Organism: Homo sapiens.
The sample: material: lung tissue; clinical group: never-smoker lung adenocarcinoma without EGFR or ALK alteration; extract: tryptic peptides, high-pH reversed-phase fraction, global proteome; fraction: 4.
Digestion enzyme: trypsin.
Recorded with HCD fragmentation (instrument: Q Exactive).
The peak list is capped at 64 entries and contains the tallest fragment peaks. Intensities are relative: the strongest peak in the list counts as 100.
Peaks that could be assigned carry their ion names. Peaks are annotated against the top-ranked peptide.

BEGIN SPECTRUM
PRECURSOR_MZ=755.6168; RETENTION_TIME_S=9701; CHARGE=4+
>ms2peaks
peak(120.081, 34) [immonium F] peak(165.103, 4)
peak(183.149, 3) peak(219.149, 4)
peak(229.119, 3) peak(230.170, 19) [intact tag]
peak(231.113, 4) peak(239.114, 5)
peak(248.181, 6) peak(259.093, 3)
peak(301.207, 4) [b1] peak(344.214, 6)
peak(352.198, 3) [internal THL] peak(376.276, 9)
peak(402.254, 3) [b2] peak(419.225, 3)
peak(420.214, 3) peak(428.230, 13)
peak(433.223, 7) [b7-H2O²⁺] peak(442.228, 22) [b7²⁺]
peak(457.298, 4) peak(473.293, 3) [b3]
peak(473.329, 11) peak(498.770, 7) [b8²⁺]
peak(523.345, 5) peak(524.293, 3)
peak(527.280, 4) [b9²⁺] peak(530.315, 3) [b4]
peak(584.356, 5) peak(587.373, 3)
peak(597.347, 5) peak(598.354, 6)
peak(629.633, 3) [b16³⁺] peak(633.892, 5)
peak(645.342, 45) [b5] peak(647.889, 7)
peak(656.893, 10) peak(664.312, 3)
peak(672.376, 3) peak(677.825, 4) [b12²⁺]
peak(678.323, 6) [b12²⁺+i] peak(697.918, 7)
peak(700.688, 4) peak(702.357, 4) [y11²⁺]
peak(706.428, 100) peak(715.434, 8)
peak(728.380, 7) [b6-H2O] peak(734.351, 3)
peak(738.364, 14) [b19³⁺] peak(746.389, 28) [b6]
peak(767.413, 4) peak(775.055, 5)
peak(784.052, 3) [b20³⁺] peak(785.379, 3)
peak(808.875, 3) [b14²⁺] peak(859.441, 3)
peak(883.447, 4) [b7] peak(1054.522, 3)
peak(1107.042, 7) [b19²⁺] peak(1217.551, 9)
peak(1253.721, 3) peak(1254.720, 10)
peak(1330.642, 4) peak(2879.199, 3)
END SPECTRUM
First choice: [TMT6plex]-ATAGDTHLGGEDFDNRLVNHFVEEF, very strong, 99%
Monoisotopic mass: 3018.4311 Da; Mass error: +2.3 ppm; Cleavages seen: 14 of 24; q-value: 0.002; Cleavage: one end was not made by the enzyme; Stretches of unproven order: G10-D12, F13-D14, N15-R16, L17-N19, F21-F25